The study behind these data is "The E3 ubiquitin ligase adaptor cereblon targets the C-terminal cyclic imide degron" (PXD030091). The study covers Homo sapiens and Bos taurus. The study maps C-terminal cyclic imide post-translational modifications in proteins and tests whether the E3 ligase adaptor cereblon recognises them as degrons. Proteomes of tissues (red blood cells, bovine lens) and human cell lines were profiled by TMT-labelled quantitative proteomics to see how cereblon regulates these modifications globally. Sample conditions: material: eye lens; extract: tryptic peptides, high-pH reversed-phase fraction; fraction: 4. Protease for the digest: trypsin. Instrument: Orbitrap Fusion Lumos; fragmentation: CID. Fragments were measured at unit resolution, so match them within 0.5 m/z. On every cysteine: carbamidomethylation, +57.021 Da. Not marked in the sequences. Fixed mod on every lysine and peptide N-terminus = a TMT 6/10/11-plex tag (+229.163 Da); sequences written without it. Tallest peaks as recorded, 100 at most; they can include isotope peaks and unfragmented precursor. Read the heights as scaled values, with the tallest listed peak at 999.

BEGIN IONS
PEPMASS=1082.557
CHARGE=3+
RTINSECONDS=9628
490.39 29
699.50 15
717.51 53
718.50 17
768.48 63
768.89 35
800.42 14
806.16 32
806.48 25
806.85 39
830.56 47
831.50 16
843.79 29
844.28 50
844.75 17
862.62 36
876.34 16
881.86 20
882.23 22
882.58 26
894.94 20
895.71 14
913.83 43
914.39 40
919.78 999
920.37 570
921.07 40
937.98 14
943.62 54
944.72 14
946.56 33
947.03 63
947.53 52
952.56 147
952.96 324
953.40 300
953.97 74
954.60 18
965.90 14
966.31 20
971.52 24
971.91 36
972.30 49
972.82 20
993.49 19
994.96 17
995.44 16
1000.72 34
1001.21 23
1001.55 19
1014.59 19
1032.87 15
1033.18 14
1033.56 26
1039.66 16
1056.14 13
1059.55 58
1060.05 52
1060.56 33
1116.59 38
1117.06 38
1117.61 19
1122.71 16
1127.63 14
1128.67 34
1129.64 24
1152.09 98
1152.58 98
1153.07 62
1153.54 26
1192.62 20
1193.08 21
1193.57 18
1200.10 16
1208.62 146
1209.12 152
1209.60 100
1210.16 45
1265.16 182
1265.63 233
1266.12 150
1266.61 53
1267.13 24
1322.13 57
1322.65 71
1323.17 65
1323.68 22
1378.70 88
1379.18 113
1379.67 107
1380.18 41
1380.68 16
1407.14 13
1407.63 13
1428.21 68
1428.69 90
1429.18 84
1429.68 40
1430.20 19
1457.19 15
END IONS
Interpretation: TLSSMIMEDTSGDYKNALLNLVGSDL
Match confidence: strong, 90%
Monoisotopic mass: 3244.6613 Da; Cleavages seen: 10 of 25; Order not shown by the fragments: T1-I6, M7-G12, D13-K15, G23-L26
Interpreted peaks: {"490.39": "y5", "717.51": "y7", "718.50": "y7 isotope", "830.56": "y8", "831.50": "y8 isotope", "862.62": "b6", "882.58": "y14++", "943.62": "y9", "944.72": "y9 isotope", "1059.55": "b15++", "1116.59": "b16++", "1128.67": "y11", "1129.64": "y11 isotope", "1152.09": "b17++", "1192.62": "y20++", "1208.62": "b18++", "1265.63": "b19++", "1322.13": "b20++", "1379.18": "b21++", "1428.69": "b22++"}